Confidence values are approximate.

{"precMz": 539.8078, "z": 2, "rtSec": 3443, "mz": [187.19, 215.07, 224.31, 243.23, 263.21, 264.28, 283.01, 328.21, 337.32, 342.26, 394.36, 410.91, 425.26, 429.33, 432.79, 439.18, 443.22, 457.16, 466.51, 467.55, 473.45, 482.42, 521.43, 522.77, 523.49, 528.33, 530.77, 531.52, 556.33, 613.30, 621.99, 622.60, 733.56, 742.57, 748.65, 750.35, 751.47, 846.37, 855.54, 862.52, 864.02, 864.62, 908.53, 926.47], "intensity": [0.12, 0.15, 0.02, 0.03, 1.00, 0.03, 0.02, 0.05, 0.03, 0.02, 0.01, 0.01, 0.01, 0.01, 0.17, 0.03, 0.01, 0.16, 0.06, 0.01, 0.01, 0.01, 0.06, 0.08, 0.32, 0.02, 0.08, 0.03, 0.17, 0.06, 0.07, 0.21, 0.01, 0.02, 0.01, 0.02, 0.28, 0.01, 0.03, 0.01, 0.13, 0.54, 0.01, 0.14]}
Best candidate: DVLEVGELAK[Label:13C(6)] (confidence 99%)
Formula: C41[13C]6H81N11O17
Calculated monoisotopic mass: 1077.6013 Da
Error: -0.3 ppm
Explained intensity: 62%
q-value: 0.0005
From protein: N-alpha-acetyltransferase 50 (Naa50, Q6PGB6)
Species: Mus musculus
Matched peaks: 187.19 = a2; 215.07 = b2; 224.31 = y2; 328.21 = b3; 337.32 = y3; 432.79 = y8(2+); 439.18 = b4-18; 457.16 = b4; 466.51 = y4; 467.55 = y4 isotope; 523.49 = y5; 530.77 = prec-18(2+); 556.33 = b5; 613.30 = b6; 622.60 = y6; 742.57 = b7; 751.47 = y7; 855.54 = b8; 864.62 = y8; 926.47 = b9

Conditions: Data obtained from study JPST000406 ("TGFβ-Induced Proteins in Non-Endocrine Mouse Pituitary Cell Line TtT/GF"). The sample originates from Mus musculus. Conditions of this sample: strain: TtT/GF; material: cultured cells; silac mix: vehicle (light) and SB431542 TGFβ receptor I inhibitor (heavy); fraction: fraction 2. Protein digestion was performed with trypsin. The mass spectrometer was LTQ Orbitrap. Fragments were measured at unit resolution, so match them within 0.5 m/z.